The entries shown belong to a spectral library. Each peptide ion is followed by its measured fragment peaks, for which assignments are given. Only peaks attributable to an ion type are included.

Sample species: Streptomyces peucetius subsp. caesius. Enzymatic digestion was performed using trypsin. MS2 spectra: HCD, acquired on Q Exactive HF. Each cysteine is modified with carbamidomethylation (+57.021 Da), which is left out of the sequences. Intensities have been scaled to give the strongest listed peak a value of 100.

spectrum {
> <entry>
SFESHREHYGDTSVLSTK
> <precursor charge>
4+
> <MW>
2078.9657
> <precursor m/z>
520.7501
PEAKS
147.113; 58 y_1
207.113; 100 a_2
230.150; 14 y_2-H2O
235.108; 20 b_2
248.160; 36 y_2
335.192; 67 y_3
430.268; 15 y_4-H2O
448.277; 80 y_4
505.725; 13 b_8 2+
547.342; 25 y_5
587.257; 12 b_9 2+
673.281; 38 b_11 2+
714.802; 23 b_12-H2O 2+
758.313; 33 b_13-H2O 2+
1010.443; 15 b_8
}
Est. probability: 99%

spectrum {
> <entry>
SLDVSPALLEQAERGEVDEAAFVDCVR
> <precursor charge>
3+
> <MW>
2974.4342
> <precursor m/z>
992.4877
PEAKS
215.103; 7 int(DV)
229.119; 9 int(LD)
256.129; 11 int(SPA)
257.162; 5 y_2-NH3
282.180; 10 int(PAL)
284.123; 7 int(DVS-H2O)
298.141; 5 b_3-H2O
302.135; 14 int(DVS)
316.150; 100 b_3
369.213; 4 int(SPAL)
387.223; 17 a_4
415.216; 13 b_4
434.218; 42 y_3
474.256; 5 a_5
484.239; 10 b_5-H2O
502.252; 11 b_5
549.243; 9 y_4
648.314; 14 y_5
795.382; 12 y_6
811.881; 7 y_14 2+
866.420; 19 y_7
937.453; 13 y_8
975.947; 13 y_17 2+
1040.468; 15 y_18 2+
1048.490; 4 y_9-H2O
1066.499; 27 y_9
1097.021; 18 y_19 2+
1153.555; 13 y_20 2+
1181.534; 10 y_10
1189.074; 9 y_21 2+
1237.609; 81 y_22 2+
1272.113; 5 y_23-H2O 2+
1280.602; 7 y_11
1281.121; 57 y_23 2+
1330.644; 16 y_24 2+
1388.189; 19 y_25 2+
1466.635; 6 y_13
}
Est. probability: 99%

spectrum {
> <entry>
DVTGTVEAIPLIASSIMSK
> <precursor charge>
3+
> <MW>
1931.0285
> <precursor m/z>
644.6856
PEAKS
147.113; 9 y_1
159.077; 6 int(TG)
173.129; 7 int(VT-CO)
183.149; 81 int(IP-CO)
187.108; 100 a_2
201.087; 9 int(EA)
201.124; 13 int(VT)
211.144; 58 int(IP)
215.103; 29 b_2
216.134; 6 y_2-H2O
229.118; 13 int(VE)
234.144; 21 y_2
242.113; 10 int(TGT-H2O)
260.125; 9 int(TGT)
288.155; 6 a_3
300.155; 19 int(VEA)
316.151; 10 b_3
324.229; 15 int(IPL)
359.192; 11 int(VTGT)
365.186; 22 y_3
395.264; 8 int(AIPL)
446.227; 6 a_5
456.210; 10 b_5-H2O
474.221; 9 b_5
523.798; 10 y_10 2+
555.277; 12 b_6-H2O
565.303; 9 y_5
569.330; 6 int(PLIASS)
652.335; 40 y_6
684.323; 8 b_7-H2O
702.333; 7 b_7
723.371; 53 y_7
755.359; 22 b_8-H2O
773.363; 14 b_8
836.455; 47 y_8
868.439; 11 b_9-H2O
949.537; 19 y_9
1046.593; 72 y_10
}
Est. probability: 99%

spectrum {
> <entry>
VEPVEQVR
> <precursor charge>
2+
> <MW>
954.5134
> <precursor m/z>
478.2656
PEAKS
70.066; 100 immonium P
72.081; 65 immonium V
84.045; 6 immonium E-H2O
102.055; 14 immonium E
112.087; 7 immonium R-NH3
158.093; 12 y_1-NH3
169.134; 53 int(PV-CO)
175.119; 52 y_1
197.128; 18 int(PV)
201.124; 64 a_2
229.118; 31 b_2
274.187; 6 y_2
364.209; 56 y_6 2+
402.246; 13 y_3
513.276; 4 y_4-H2O
531.290; 71 y_4
630.358; 36 y_5
727.411; 65 y_6
}
Est. probability: 99%

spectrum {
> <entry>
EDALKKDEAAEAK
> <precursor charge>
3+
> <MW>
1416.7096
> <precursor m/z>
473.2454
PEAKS
102.055; 13 a_1
129.102; 100 y_1-H2O
130.087; 20 y_1-NH3
147.113; 29 y_1
201.088; 7 int(EA)
217.083; 6 a_2
218.150; 43 y_2
242.188; 6 int(LK)
245.076; 11 b_2
272.124; 8 int(EAA)
329.184; 7 y_3-H2O
391.706; 7 b_7-H2O 2+
418.228; 10 y_4
467.240; 14 precursor-H2O 3+
489.267; 9 y_5
495.264; 10 y_9 2+
618.307; 6 y_6
733.342; 8 y_7
861.434; 13 y_8
}
Est. probability: 99%